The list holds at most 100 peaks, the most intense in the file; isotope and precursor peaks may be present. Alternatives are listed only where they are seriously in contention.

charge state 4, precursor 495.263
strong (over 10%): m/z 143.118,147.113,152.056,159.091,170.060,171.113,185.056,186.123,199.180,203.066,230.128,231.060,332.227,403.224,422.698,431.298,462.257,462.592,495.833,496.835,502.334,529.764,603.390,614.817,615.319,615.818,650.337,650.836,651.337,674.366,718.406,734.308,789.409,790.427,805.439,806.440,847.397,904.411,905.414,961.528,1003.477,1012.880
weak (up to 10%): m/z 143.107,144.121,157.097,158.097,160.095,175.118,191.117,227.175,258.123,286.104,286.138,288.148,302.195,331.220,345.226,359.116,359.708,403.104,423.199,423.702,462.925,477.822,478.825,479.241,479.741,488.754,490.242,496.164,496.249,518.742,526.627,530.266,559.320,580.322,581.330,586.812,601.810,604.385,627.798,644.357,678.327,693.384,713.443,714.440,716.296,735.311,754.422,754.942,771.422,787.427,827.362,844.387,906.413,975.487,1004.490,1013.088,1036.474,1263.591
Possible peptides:
1) GLDDAFREIGVSDTAVGKK, confident, 99%
Mods: none
Elemental formula: C85H140N24O30
Calculated monoisotopic mass: 1977.0167 Da
Share of listed intensity explained: 44%
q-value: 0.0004
Source protein: Ubiquinol-cytochrome C reductase chaperone (CCNA_01429, A0A0H3C9C4)
Organism: Caulobacter vibrioides
Precursor neutral mass: 1977.023 Da
Order taken from the database: G1-L2, A5-E8, G10-V11, G17-K18
Annotated peaks: a2 143.118; y8 805.439; b8 904.411; b2 171.113; y3 332.227; b8 iso1 905.414; y6 603.390; y4 431.298; y8 iso1 806.440; y5 502.334; y7 718.406; int SD 203.066; int DD 231.060; y8^2 403.224; y1 147.113; y10 961.528; int SD-H2O 185.056; int GK 186.123; a2 iso1 144.121; b8 iso2 906.413; y7^2 359.708; int DAFR 490.242; y8-H2O 787.427; y15^3 526.627; int GV 157.097; y6^2 302.195; b3 286.138

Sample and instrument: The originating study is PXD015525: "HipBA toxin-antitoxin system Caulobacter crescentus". The sample is from Caulobacter vibrioides NA1000. Experimental condition: strain: NA1000; material: cells; genotype: wild type; time: exponential phase; medium: PYE; extract: SCX fraction, IMAC phosphopeptide enrichment. The sample was digested using trypsin. MS instrument: Q Exactive | fragmentation: HCD.